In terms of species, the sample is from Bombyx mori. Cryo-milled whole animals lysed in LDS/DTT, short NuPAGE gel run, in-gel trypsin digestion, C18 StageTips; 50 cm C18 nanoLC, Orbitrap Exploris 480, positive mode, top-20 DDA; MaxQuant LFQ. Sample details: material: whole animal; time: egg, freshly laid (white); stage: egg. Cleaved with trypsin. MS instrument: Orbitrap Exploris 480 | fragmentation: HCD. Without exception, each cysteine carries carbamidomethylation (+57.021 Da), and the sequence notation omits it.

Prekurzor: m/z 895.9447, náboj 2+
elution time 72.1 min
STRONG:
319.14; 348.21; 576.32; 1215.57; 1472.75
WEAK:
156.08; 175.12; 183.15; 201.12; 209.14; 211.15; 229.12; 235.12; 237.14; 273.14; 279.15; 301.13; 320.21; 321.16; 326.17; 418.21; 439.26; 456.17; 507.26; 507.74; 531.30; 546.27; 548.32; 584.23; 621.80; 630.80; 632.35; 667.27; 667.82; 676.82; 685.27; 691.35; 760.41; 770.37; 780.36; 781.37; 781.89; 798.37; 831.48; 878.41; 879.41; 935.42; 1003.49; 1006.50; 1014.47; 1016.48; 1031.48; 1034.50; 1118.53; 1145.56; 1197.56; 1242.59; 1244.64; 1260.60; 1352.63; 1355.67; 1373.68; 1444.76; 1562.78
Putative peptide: VEPLHPDQDQTLVHY
Estimated confidence: 99%
Precursor mass error: +6.3 ppm
Cleavages seen: 11 of 14
Order not fixed by the main ion series: V1-E2, Q8-D9, H14-Y15
Peak annotations: 183.15 int PL-CO; 201.12 a2; 209.14 int VH-CO; 211.15 int PL; 229.12 b2; 235.12 int HP; 237.14 int VH; 301.13 y2-H2O; 319.14 y2; 326.17 b3; 348.21 int PLH; 418.21 y3; 439.26 b4; 456.17 int PDQD; 507.74 b9-NH3(2+); 531.30 y4; 548.32 a5; 576.32 b5; 584.23 int PDQDQ; 621.80 b11-H2O(2+); 630.80 b11(2+); 632.35 y5; 667.82 y11-H2O(2+); 676.82 y11(2+); 760.41 y6; 781.89 y13(2+); 1003.49 y8; 1031.48 b9; 1118.53 y9; 1197.56 y10-H2O; 1215.57 y10; 1242.59 b11-H2O; 1260.60 b11; 1352.63 y11; 1355.67 b12-H2O; 1373.68 b12; 1444.76 a13; 1472.75 b13; 1562.78 y13